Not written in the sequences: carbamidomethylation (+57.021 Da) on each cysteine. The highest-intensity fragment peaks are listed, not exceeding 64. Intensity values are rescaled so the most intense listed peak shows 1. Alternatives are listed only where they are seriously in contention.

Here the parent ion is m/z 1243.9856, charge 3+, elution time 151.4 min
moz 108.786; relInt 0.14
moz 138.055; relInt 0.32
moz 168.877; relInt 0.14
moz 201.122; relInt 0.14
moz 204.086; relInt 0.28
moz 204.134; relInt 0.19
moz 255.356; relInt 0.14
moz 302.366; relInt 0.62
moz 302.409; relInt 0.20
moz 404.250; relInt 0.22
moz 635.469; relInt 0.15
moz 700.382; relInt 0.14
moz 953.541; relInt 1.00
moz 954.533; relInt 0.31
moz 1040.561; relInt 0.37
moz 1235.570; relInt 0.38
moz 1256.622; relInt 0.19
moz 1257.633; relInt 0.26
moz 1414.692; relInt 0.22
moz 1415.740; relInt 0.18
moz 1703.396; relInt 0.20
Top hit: TVYQMALNKLDEILAAAQQTISASESPGPGGLASLGK (low)
Precursor neutral mass: 3728.935 Da
Peak labels: {"201.122": "b2", "204.134": "y2", "404.250": "y4", "953.541": "y11", "954.533": "y11 isotope", "1040.561": "y12", "1256.622": "y14", "1257.633": "y14 isotope", "1414.692": "y16"}

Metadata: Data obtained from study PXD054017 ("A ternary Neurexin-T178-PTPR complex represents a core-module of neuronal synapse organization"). The study's record names Mus musculus and Rattus norvegicus. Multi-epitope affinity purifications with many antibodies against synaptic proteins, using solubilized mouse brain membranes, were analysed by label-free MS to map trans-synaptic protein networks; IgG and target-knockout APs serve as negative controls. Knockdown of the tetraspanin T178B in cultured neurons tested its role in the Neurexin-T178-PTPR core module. Recorded for this sample: material: brain membrane fraction; treatment: none (input membranes); method: Q Exactive HF-X, HCD top25. The enzyme used for digestion was trypsin. For these spectra the fragmentation method was HCD.